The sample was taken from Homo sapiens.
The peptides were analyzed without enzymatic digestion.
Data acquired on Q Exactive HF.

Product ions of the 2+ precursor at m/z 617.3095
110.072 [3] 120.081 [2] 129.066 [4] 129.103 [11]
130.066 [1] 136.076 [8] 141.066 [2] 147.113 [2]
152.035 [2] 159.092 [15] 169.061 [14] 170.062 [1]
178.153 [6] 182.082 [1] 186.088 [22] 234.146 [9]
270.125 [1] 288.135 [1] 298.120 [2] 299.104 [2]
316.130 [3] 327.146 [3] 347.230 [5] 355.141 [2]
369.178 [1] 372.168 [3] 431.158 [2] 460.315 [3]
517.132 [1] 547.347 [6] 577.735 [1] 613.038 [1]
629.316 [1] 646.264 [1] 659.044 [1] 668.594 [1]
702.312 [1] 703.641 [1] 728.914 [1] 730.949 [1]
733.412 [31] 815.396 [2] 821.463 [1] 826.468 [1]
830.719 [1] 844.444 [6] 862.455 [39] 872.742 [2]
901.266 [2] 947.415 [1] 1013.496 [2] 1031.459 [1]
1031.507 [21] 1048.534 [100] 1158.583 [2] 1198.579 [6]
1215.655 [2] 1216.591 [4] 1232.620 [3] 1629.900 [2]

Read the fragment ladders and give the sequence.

Precursor: m/z 617.3095; charge: 2+; neutral mass: 1232.604 Da.

y-ion ladder, read starting at the C-terminus, from H2O plus a proton (19.018):
y1 147.113: +128.095 = K
y2 234.146: +87.033 = S
y3 347.230: +113.084 = L/I
y4 460.315: +113.085 = L/I
y5 547.347: +87.032 = S
y? 733.412: +186.065 = perhaps W, or A + D, or E + G (order unknown)
y? 862.455: +129.043 = E
y? 1048.534: +186.079 = W
Difference between MH+ and the last y ion: 185.08 = perhaps A + N, or G + Q (order unknown)

Start at 1.007 (a proton) and follow the b series from the N-terminus:
b2 186.088: +185.081 = perhaps A + N, or G + Q (order unknown)
b3 372.168: +186.080 = W

So far the sequence reads <185.081>WE<186.065>SLLSK, with masses in place of the unread parts. I and L are not distinguished.

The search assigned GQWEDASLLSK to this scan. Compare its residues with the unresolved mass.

185.081 = GQ (calculated 185.080)
186.065 = DA (calculated 186.064)
Peptide mass: 1232.604 Da (calculated).

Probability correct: 0.99
Fragment ions:
ion	m/z
y1	147.11
y2	234.15
y3	347.23
y4	460.32
y5	547.35
y7	733.41
y8	862.46
y9	1048.53
b2	186.09
b3	372.17
y1-H2O	129.10
y8-H2O	844.44
y9-NH3	1031.51
y10-H2O	1158.58
b2-NH3	169.06
b3-NH3	355.14
internal WE-CO	288.14
internal WE-H2O	298.12
internal WE	316.13
internal WED	431.16
W immonium	159.09